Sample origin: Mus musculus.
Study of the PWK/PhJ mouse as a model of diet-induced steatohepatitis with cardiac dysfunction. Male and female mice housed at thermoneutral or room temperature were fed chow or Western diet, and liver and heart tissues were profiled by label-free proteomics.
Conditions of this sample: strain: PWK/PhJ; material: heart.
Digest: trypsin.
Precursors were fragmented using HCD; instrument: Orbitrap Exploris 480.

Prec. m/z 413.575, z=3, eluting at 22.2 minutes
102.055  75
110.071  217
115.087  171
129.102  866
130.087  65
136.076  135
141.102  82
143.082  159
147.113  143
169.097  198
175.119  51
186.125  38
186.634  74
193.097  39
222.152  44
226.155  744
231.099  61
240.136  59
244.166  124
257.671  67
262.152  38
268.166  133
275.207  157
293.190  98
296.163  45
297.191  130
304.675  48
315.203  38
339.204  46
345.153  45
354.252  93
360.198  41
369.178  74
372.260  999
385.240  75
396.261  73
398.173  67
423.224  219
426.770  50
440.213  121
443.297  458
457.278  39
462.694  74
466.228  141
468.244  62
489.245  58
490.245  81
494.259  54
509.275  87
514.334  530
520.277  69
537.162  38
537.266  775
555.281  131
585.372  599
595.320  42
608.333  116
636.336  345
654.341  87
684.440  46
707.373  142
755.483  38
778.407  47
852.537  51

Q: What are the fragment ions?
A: 147.113 is y1 +K, 275.207 is y2 +K, 372.260 is y3 +P, 186.634 is y3++, 443.297 is y4 +A, 222.152 is y4++, 514.334 is y5 +A, 257.671 is y5++, 585.372 is y6 +A, 293.190 is y6++, 684.440 is y7 +V, 755.483 is y8 +A, 852.537 is y9 +P, 426.770 is y9++, 555.281 is b5, 654.341 is b6 +V, 129.102 is y1-H2O, 130.087 is y1-NH3, 354.252 is y3-H2O, 369.178 is b3-H2O, 466.228 is b4-H2O, 537.266 is b5-H2O, 636.336 is b6-H2O, 707.373 is b7-H2O, 778.407 is b8-H2O, 102.055 is a1, 231.099 is a2, 115.087 is internal AA-CO, 141.102 is internal PA-CO, 143.082 is internal AA, 169.097 is internal PA, 226.155 is internal KP, 240.136 is internal AAP, 268.166 is internal PAV, 297.191 is internal KPA, 339.204 is internal PAVA, 396.261 is internal KPAV

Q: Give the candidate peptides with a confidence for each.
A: EEKPAVAAAPKK
Confidence: firm

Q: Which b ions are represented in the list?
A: b5 and b6.

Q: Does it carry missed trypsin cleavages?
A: The chain stayed uncut after K11, which makes 1.